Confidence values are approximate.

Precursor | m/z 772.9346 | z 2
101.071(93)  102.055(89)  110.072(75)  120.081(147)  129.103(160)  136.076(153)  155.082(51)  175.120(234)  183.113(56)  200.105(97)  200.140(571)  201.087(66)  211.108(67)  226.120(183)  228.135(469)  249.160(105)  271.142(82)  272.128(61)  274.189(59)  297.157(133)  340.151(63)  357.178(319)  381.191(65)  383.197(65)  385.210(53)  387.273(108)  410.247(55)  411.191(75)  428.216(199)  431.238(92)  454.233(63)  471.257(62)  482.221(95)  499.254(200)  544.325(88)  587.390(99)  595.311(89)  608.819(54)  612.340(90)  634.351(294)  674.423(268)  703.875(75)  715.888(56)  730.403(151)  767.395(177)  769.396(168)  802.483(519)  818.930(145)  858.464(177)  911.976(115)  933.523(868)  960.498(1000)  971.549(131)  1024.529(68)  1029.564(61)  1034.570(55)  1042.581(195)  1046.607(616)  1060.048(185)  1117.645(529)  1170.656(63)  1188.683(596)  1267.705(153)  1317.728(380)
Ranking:
1. NLEAALMQSSILVR	99%
Mods: none
Chemical formula: C66H117N19O21S
Calculated mass: 1543.8392 Da
Precursor mass error: +10.0 ppm
Cleavages seen: 11 of 13
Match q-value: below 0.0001
Protein: Methyl-accepting chemotaxis protein (DVU_0608, Q72EH0)
Observed mass: 1543.855 Da
Explained peaks:
- y_8, 933.523
- y_9, 1046.607
- y_11, 1188.683
- a_2, 200.140
- y_10, 1117.645
- y_7, 802.483
- b_2, 228.135
- y_12, 1317.728
- b_3, 357.178
- y_6, 674.423
- y_1, 175.120
- b_5, 499.254
- b_4, 428.216
- y_3, 387.273
- y_5, 587.390
- immonium Q, 101.071
- b_6, 612.340
- immonium E, 102.055
- b_6-NH3, 595.311
- b_4-NH3, 411.191
- b_2-NH3, 211.108
- int. EA, 201.087
- b_3-NH3, 340.151
- a_5, 471.257
- int. EAA, 272.128
- y_2, 274.189
- int. LEAA, 385.210

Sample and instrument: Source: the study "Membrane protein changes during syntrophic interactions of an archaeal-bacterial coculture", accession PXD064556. The study's record names Nitratidesulfovibrio vulgaris str. Hildenborough and Methanococcus maripaludis S2. Sample conditions: material: whole cells; medium: CCMA medium, anaerobic, 37 °C; time: stationary phase. The peptides come from proteins digested with trypsin. Instrument: Orbitrap Exploris 480; fragmentation: HCD.